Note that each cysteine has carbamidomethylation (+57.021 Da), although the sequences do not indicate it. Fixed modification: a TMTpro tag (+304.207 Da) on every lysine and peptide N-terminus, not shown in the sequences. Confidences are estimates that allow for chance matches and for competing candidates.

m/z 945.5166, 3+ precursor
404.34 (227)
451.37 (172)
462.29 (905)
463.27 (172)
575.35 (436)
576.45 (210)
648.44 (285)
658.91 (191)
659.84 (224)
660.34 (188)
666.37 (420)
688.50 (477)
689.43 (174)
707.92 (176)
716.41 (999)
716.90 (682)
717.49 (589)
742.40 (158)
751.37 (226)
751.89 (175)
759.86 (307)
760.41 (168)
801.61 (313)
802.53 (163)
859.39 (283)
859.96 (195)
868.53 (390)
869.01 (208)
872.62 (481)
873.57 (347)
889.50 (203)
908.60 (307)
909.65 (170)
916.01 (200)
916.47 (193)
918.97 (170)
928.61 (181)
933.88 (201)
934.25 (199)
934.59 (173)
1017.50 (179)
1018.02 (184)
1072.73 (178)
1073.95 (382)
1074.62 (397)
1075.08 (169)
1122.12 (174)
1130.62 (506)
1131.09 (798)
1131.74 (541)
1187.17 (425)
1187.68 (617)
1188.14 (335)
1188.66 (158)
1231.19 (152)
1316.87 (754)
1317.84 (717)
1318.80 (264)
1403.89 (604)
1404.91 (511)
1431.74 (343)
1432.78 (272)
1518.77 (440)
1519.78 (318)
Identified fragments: b(1) at 404.34; y(4) at 462.29; y(4) iso1 at 463.27; y(5) at 575.35; y(5) iso1 at 576.45; y(12)(2+) at 658.91; b(10)(2+) at 659.84; y(6) at 688.50; y(6) iso1 at 689.43; b(12)(2+) at 759.86; y(7) at 801.61; y(7) iso1 at 802.53; y(8) at 872.62; y(8) iso1 at 873.57; b(6) at 889.50; b(15)-H2O(2+) at 916.47; b(17)(2+) at 1017.50; y(10) at 1072.73; b(18)(2+) at 1073.95; b(19)(2+) at 1131.09; b(20)(2+) at 1187.17; y(12) at 1316.87; y(12) iso1 at 1317.84; y(13) at 1403.89; y(13) iso1 at 1404.91; b(11) at 1431.74; b(11) iso1 at 1432.78; b(12) at 1518.77; b(12) iso1 at 1519.78
Candidate sequences:
  VGQQGDSNNNLSPFSIALLLSVTR - 99%
Modified residues: only the fixed ones; Molecular formula: C117[13C]7H205N33[15N]2O40; Monoisotopic mass: 2833.5259 Da; Error: +0.7 ppm; Intensity explained: 51%; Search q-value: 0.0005; Protein match: Fanconi anemia group I protein (FANCI, Q9NVI1); Protein positions: 295-318; Taxon: Homo sapiens; Neutral mass: 2833.528 Da; Stretches of unproven order: G2-D6, S7-N10, P13-F14, S15-I16, S21-R24

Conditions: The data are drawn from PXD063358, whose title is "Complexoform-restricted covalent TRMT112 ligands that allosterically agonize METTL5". Sampled organism(s): Homo sapiens. Enzyme used for proteolysis: trypsin. Ions fragmented via CID. Fragment masses are of low resolution, good to about 0.5 m/z.